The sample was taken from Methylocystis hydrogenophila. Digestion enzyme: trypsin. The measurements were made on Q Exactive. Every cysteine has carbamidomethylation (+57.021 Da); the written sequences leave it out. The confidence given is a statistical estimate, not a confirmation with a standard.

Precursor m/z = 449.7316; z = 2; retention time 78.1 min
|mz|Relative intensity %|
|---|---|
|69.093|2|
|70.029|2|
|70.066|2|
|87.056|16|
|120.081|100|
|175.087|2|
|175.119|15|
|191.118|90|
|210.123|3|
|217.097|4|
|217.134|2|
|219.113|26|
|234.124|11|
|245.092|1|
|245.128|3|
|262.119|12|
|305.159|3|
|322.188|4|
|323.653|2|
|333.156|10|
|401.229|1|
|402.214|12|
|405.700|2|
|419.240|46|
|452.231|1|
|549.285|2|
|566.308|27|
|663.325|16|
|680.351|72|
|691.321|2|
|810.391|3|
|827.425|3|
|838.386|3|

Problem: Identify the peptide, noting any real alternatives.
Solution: AFNFPFR, probability 99%

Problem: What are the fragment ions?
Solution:
m/z 175.119: y1
m/z 322.188: y2
m/z 419.240: y3
m/z 566.308: y4
m/z 680.351: y5
m/z 827.425: y6
m/z 219.113: b2
m/z 333.156: b3
m/z 401.229: y3-H2O
m/z 402.214: y3-NH3
m/z 549.285: y4-NH3
m/z 663.325: y5-NH3
m/z 810.391: y6-NH3
m/z 405.700: y6-NH3^2
m/z 191.118: a2
m/z 305.159: a3
m/z 217.134: int FP-CO
m/z 234.124: int FN-CO
m/z 245.128: int FP
m/z 262.119: int FN
m/z 70.066: imm(P)
m/z 87.056: imm(N)
m/z 120.081: imm(F)